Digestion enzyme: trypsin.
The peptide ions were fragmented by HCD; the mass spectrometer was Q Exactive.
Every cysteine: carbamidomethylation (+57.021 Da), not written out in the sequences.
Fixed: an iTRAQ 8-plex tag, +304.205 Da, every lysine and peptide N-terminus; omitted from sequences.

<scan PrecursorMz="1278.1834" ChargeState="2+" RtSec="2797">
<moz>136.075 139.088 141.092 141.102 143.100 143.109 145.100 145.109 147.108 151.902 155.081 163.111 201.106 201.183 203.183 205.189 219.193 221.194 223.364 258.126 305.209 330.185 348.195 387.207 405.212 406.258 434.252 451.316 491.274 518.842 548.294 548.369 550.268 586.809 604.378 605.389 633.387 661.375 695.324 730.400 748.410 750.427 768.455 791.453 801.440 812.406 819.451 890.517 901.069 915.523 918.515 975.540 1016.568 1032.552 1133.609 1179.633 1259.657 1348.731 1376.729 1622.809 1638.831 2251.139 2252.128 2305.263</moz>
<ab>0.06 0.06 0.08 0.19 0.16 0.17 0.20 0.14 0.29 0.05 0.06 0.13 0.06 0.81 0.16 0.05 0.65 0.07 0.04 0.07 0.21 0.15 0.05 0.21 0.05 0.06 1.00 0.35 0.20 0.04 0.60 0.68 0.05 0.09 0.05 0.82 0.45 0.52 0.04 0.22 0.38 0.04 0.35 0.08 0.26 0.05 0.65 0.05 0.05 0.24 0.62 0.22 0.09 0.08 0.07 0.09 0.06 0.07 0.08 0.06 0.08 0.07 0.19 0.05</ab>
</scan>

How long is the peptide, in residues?
Residue count: 20.

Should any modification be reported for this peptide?
None.

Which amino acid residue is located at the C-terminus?
K = lysine.

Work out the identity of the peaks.
451.316 y1, 548.369 y2, 605.389 y3, 768.455 y4, 915.523 y5, 1016.568 y6, 1179.633 y7, 434.252 b1, 491.274 b2, 548.294 b3, 661.375 b4, 748.410 b5, 819.451 b6, 918.515 b7, 975.540 b8, 1032.552 b9, 1133.609 b10, 1376.729 b13, 730.400 b5-18, 801.440 b6-18, 1259.657 b12-18, 1622.809 b15-18, 406.258 a1, 633.387 a4, 791.453 a6, 890.517 a7, 1348.731 a13, 155.081 internal GP, 136.075 immonium Y, 305.209 tag ion

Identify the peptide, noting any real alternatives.
1. EGGISAVGGTGSVYTFYGPK [almost certain, 99%]

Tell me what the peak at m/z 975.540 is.
The peak at m/z 975.540 belongs to b8, i.e. the first 8 residues (EGGISAVG), charge 1+.